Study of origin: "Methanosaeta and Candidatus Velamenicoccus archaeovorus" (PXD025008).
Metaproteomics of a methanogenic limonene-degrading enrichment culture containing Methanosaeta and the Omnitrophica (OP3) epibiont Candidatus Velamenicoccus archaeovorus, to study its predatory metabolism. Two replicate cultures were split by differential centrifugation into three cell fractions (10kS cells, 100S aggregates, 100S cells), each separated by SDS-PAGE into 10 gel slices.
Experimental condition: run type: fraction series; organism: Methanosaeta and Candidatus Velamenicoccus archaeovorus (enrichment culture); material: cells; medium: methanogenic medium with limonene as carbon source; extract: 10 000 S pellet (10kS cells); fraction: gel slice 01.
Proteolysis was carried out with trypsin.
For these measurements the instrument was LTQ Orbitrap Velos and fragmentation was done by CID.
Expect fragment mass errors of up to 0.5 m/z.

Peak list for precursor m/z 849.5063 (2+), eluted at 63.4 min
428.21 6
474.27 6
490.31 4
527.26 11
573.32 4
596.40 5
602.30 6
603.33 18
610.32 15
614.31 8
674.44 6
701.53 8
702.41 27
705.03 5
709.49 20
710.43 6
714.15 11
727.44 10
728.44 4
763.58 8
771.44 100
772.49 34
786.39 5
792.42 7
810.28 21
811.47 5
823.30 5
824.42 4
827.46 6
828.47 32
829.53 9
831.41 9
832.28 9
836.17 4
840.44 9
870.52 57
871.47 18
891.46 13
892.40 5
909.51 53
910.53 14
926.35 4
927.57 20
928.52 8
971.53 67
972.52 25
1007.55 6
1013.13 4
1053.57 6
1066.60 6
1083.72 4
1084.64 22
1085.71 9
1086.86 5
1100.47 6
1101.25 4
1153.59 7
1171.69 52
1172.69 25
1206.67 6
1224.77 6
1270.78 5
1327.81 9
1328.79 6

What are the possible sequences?
#1 TAVVGVSLTVPTVDVIK [99%]

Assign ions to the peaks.
428.21 -> b5, 474.27 -> y4, 527.26 -> b6, 573.32 -> y5, 596.40 -> b7-H2O, 614.31 -> b7, 674.44 -> y6, 709.49 -> b8-H2O, 710.43 -> b8-H2O M+1, 714.15 -> y14(2+), 727.44 -> b8, 728.44 -> b8 M+1, 763.58 -> y15(2+), 771.44 -> y7, 772.49 -> y7 M+1, 828.47 -> b9, 829.53 -> b9 M+1, 840.44 -> precursor-H2O(2+), 870.52 -> y8, 871.47 -> y8 M+1, 909.51 -> b10-H2O, 910.53 -> b10-H2O M+1, 927.57 -> b10, 928.52 -> b10 M+1, 971.53 -> y9, 972.52 -> y9 M+1, 1066.60 -> y10-H2O, 1084.64 -> y10, 1085.71 -> y10 M+1, 1153.59 -> y11-H2O, 1171.69 -> y11, 1172.69 -> y11 M+1, 1206.67 -> b13-H2O, 1224.77 -> b13, 1270.78 -> y12, 1327.81 -> y13, 1328.79 -> y13 M+1

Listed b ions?
b5, b6, b7, b8, b9, b10 and b13.

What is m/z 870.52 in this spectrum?
The ion y8 gives the peak at m/z 870.52; it corresponds to the last 8 residues (VPTVDVIK), charge 1+.